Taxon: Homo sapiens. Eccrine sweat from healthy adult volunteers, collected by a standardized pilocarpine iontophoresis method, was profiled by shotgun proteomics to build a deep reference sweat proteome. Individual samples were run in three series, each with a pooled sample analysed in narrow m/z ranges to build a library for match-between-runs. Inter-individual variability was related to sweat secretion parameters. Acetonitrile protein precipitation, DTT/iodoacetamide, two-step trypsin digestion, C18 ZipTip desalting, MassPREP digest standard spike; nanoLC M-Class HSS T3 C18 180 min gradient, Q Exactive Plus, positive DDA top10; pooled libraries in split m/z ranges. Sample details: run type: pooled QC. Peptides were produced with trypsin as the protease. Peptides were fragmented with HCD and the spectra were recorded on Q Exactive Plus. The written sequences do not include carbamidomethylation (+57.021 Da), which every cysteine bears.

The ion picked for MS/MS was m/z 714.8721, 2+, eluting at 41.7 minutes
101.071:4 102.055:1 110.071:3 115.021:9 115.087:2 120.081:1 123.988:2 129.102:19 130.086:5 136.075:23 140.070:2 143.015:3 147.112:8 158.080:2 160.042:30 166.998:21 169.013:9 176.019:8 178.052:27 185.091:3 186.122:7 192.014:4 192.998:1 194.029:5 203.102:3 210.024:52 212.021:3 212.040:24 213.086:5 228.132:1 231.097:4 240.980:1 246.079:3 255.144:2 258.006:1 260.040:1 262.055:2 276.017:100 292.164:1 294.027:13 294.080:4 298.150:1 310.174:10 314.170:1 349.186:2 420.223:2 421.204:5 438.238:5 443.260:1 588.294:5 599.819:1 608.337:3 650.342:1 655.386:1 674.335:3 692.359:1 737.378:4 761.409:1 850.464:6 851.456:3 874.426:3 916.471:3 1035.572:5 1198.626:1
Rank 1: ETYGKLEAVQYK (99%)
Elemental formula: C65H101N15O21
Calculated monoisotopic mass: 1427.7296 Da
Precursor mass error: +0.0 ppm
Share of listed intensity explained: 25%
Protein's organism: Homo sapiens
Peptide ends: one end was not made by the enzyme
Residues whose order the peaks leave open: G4-K5, A8-V9
Peak labels: y1 = 147.11, y2 = 310.17, y3 = 438.24, y5 = 608.34, y6 = 737.38, y7 = 850.46, y9 = 1035.57, y10 = 1198.63, y10++ = 599.82, y11++ = 650.34, b2 = 231.10, b6 = 692.36, y1-H2O = 129.10, y1-NH3 = 130.09, y2-H2O = 292.16, y3-H2O = 420.22, y3-NH3 = 421.20, b2-H2O = 213.09, b8-H2O = 874.43, a1 = 102.06, a2 = 203.10, immonium Q = 101.07, immonium Y = 136.08